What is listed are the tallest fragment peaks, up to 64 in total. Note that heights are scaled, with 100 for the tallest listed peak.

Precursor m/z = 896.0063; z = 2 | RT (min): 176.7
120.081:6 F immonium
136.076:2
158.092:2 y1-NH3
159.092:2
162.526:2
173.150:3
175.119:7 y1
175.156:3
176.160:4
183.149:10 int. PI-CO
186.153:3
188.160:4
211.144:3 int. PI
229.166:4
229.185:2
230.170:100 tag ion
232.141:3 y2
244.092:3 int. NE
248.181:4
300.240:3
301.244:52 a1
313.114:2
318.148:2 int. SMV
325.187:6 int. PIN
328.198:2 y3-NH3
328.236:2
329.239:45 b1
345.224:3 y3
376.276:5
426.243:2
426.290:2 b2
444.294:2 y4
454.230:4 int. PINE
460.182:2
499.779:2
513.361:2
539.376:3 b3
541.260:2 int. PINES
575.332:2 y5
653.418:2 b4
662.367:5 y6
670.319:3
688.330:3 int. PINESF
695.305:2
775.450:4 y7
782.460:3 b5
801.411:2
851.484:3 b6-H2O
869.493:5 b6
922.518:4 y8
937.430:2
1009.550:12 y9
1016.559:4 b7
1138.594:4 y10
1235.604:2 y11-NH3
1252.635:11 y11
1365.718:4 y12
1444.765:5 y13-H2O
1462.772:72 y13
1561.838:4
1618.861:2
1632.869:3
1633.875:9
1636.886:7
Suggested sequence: [+229.1629]-VPINESFISMVIGR, 99%
Monoisotopic mass: 1789.9963 Da; Precursor error: +1.0 ppm; Explained intensity: 82%; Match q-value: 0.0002; From protein: WASH complex subunit 5 (WASHC5, Q12768); Residues: 215-228; Observed mass: 1789.998 Da; Order not shown by the fragments: none

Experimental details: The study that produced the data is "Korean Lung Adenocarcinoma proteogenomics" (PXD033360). Species of origin: Homo sapiens. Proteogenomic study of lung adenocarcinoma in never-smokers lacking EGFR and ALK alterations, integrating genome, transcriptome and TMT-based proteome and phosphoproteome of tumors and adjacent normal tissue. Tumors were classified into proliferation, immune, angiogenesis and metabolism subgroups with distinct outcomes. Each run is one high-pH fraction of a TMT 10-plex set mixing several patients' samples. Experimental condition: material: lung tissue; clinical group: never-smoker lung adenocarcinoma without EGFR or ALK alteration; extract: tryptic peptides, high-pH reversed-phase fraction, global proteome; fraction: 1. Proteins were proteolysed with trypsin. Mass spectrometer: Q Exactive. Fragmentation method: HCD.